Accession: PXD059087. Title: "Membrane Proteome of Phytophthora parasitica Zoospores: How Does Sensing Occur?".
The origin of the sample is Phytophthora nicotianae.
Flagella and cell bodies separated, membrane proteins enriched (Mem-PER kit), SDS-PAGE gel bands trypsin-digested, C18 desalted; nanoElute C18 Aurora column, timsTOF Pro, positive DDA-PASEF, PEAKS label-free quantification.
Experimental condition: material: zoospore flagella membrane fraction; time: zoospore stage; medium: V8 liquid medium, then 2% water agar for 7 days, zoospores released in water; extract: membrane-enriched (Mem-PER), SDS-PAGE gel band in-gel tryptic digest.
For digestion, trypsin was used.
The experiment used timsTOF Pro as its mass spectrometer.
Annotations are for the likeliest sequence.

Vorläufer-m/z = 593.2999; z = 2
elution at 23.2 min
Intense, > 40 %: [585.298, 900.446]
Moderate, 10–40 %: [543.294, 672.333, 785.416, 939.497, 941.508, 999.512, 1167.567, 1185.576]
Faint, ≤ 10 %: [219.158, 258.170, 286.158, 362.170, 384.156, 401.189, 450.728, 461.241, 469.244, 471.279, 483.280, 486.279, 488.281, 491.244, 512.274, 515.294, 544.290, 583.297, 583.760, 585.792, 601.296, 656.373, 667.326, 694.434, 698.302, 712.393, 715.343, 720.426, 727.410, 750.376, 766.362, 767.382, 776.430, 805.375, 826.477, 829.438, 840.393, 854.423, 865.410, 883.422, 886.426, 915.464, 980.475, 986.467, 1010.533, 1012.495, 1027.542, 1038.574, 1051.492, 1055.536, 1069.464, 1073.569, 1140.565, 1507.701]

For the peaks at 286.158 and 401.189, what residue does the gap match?
The separation is 115.031, consistent with aspartate (D) at residue mass 115.027.

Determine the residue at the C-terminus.
Arginine, symbol R.

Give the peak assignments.
286.158 [b2] | 401.189 [b3] | 450.728 [y8 2+] | 491.244 [y9-H2O 2+] | 583.297 [b5-H2O] | 585.298 [y5] | 601.296 [b5] | 672.333 [y6] | 767.382 [b7-H2O] | 785.416 [y7] | 883.422 [y8-NH3] | 900.446 [y8] | 999.512 [y9]

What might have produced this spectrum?
WVDLSPSEPR
Confidence: high, 99%
Not ruled out: n/a

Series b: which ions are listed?
b2, b3 and b5.

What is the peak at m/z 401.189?
The ion b3 accounts for m/z 401.189: the first 3 residues (WVD), charge 1+.

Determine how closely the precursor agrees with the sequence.
Calculation gives m/z 593.2986, hence an error of +2.2 ppm.